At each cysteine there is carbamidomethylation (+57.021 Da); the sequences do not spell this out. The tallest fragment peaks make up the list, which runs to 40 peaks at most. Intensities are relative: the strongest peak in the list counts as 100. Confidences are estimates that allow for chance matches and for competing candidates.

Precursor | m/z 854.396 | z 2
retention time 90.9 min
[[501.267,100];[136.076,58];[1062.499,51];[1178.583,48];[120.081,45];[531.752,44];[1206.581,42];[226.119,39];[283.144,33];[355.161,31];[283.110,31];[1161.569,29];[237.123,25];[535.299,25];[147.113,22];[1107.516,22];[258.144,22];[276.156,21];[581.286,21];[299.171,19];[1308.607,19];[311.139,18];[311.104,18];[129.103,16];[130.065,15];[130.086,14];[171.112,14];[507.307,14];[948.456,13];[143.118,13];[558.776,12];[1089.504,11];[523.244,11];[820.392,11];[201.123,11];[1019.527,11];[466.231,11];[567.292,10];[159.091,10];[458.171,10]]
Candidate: AVQVHPDSNNVM(+15.99)YFA
Assignment confidence: 99%
Modified residues: oxidation on M12
Calculated mass: 1706.7723 Da
Cleavages seen: 8 of 14
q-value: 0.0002
Protein match: Protein argonaute-1 (alg-2, O16720)
Protein positions: 896-910
Taxon: Caenorhabditis elegans
Neutral mass: 1706.777 Da
Order not fixed by the main ion series: A1-V2, V4-H5, P6-N9, F14-A15
Peaks accounted for:
136.076 immonium Y
1062.499 b10
120.081 immonium F
531.752 b10^2
1161.569 b11
237.123 y2
535.299 b5
581.286 b11^2
299.171 b3
1308.607 b12
171.112 b2
507.307 a5
948.456 b9
143.118 a2
523.244 b10-17^2

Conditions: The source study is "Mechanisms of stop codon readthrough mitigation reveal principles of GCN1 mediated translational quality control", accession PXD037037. The study covers Caenorhabditis elegans and Homo sapiens. Digestion of the proteins employed trypsin. How were the spectra acquired? On Q Exactive HF, using HCD.